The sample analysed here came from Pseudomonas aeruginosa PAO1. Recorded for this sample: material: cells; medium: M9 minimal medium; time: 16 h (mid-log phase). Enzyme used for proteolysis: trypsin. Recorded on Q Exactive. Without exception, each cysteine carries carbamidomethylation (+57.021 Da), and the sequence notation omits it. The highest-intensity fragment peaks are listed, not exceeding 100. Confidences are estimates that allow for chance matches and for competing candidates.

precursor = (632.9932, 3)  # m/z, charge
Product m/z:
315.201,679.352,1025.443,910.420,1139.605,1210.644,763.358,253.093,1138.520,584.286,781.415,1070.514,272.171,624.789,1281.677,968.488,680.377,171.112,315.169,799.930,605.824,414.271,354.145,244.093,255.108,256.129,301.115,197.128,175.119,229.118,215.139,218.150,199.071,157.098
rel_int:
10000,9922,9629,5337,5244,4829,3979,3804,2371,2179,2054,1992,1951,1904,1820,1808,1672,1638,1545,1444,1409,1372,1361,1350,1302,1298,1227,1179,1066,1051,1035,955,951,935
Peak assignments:
171.112 b2
218.150 y2
244.093 internal DGA
301.115 internal GDGA
315.201 y3
414.271 y4
605.824 y12++
680.377 y6
781.415 y7
1139.605 y11
1210.644 y12
1281.677 y13
Likeliest peptide: IGDGATTAAGSTITHEVPAK [very likely]
PTMs: none; Monoisotopic mass: 1895.9589 Da; Explained intensity: 37%; Bonds covered: 9 of 19; From protein: Bifunctional protein GlmU (glmU, Q9HT22); Residues: 412-431; Stretches of unproven order: I1-G2, D3-T7, G10-I13, H15-E16, A19-K20